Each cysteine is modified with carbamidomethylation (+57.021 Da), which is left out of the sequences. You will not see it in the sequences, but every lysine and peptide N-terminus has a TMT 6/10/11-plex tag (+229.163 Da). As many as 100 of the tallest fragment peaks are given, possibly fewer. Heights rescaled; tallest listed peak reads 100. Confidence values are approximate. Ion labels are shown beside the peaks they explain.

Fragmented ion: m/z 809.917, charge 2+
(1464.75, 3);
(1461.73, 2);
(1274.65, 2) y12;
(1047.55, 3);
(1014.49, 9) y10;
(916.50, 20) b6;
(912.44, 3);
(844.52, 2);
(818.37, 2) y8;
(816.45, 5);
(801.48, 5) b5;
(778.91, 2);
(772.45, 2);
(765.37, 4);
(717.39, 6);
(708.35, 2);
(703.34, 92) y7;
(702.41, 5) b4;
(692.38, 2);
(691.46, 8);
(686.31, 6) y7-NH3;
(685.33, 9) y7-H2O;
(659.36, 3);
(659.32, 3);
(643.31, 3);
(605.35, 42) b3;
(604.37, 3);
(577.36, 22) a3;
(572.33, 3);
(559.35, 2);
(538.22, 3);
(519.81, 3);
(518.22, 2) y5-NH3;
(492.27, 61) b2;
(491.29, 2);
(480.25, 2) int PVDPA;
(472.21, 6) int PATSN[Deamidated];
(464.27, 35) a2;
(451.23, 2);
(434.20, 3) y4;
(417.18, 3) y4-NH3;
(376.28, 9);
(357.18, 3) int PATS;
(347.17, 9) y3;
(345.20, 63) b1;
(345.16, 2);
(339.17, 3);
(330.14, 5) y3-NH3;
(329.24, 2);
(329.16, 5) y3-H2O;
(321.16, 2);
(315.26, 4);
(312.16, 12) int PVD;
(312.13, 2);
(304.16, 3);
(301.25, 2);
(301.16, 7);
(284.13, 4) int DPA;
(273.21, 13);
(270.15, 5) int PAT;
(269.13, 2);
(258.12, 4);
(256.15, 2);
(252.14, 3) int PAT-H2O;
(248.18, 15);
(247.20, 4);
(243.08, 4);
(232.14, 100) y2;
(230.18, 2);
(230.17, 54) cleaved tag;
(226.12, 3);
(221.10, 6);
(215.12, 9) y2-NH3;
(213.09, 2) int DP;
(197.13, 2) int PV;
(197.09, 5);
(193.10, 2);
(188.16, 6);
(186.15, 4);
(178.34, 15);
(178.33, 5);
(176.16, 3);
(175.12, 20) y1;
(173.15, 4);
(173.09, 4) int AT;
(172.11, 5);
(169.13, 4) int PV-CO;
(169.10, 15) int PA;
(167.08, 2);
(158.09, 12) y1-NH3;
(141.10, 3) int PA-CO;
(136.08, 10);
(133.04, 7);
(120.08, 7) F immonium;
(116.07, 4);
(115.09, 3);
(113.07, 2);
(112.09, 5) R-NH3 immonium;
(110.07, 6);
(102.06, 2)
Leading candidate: DFLPVDPATSN[Deamidated]GR
How sure: high
Modifications: deamidation on N11
Calculated monoisotopic mass: 1617.8201 Da
Matched intensity: 73%
Cleavages seen: 10 of 12
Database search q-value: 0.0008
Taxon: Homo sapiens
Observed mass: 1617.819 Da

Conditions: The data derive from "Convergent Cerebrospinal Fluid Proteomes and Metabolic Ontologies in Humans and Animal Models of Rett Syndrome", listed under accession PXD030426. Species listed for the study: Homo sapiens and Rattus norvegicus. The study compares proteomes of wild type and Mecp2 knockout rat cortex, hippocampus and cerebrospinal fluid at postnatal day 25, cerebrospinal fluid of Rett syndrome patients before and after recombinant IGF-1 treatment, and LUHMES neurons carrying Mecp2 knockout or disease-associated point mutations. Tissue and cell samples were TMT-labelled; cerebrospinal fluid was measured label-free. Only two TMT pooled runs are deposited here. Enzyme used for proteolysis: trypsin. MS/MS on Orbitrap Fusion Lumos, fragmentation by HCD.